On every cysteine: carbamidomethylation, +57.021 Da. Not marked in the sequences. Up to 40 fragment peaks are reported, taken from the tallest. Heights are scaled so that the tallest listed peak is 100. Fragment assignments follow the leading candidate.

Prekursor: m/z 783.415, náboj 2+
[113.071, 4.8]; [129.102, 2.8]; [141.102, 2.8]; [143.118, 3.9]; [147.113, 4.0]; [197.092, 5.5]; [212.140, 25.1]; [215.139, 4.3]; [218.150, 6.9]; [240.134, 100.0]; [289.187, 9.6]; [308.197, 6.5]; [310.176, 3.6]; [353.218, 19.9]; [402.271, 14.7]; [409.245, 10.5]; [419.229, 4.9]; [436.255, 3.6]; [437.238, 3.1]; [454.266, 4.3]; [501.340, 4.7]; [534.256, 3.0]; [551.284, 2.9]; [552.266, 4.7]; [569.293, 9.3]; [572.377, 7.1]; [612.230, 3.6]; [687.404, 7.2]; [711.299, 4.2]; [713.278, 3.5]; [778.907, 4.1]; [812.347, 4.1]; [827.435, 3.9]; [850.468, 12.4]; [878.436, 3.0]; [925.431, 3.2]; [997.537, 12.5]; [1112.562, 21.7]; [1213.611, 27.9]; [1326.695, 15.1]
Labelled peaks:
b2: 240.134
y11: 1213.611
a2: 212.140
y10: 1112.562
b3: 353.218
y12: 1326.695
y4: 402.271
y9: 997.537
y8: 850.468
y3: 289.187
b5: 569.293
y7: 687.404
y6: 572.377
y2: 218.150
y5: 501.340
b5-NH3: 552.266
internal LT: 215.139
b4: 454.266
y1: 147.113
b4-H2O: 436.255
b4-NH3: 437.238
b5-H2O: 551.284
y1-H2O: 129.102
Likeliest peptide: (+26)-VNLTDFYDAVLAAK
ID confidence: more likely than not

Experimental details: Origin (species): Synechocystis sp. PCC 6803 substr. GT-I. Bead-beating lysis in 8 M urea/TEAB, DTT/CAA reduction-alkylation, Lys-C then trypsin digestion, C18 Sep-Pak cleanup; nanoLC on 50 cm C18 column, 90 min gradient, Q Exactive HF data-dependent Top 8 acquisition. Experimental condition: strain: PCC 6803 substrain GT-I; material: cells; medium: BG-11; setting: turbidostat photobioreactor, artificial day-night light regime, 7% CO2. Peptides were generated by digestion with trypsin. Instrument: Q Exactive HF; fragmentation: HCD.